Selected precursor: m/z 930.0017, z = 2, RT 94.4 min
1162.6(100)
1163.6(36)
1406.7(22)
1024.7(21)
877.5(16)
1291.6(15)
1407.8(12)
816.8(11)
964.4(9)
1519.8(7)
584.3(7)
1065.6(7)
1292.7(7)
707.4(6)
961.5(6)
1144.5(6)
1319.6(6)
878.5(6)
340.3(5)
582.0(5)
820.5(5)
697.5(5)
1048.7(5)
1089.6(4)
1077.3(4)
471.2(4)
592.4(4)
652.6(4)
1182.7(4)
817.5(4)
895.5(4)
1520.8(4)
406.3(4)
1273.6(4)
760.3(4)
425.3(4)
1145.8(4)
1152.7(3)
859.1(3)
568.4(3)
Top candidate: ILLLDEPTSGLDSVTSAK
Confidence: 99%
Not ruled out: none
Modified residues: none
Elemental formula: C81H139N19O30
Theoretical neutral mass: 1857.9935 Da
Mass error: -2.5 ppm
Share of listed intensity explained: 79%
Measured neutral mass: 1857.989 Da
Residues the ladder does not order: S9-G10, S13-V14, T15-K18
Identified fragments: 1162.6 y12; 1163.6 y12 13C; 1406.7 y14; 877.5 y9 or b8-H2O; 1291.6 y13; 1407.8 y14 13C; 816.8 y16++; 964.4 y10; 1519.8 y15; 1065.6 y11; 1292.7 y13 13C; 707.4 y7; 1144.5 y12-H2O; 340.3 b3; 582.0 y12++; 820.5 y8; 697.5 b6; 592.4 y6; 895.5 b8; 1520.8 y15 13C; 406.3 y4; 1273.6 y13-H2O; 760.3 y15++; 425.3 a4; 1152.7 b11; 568.4 b5

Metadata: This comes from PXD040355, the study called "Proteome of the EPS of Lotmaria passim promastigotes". The digestion used trypsin. Acquisition: CID on LTQ Orbitrap Velos. Fragment masses are of low resolution, good to about 0.5 m/z.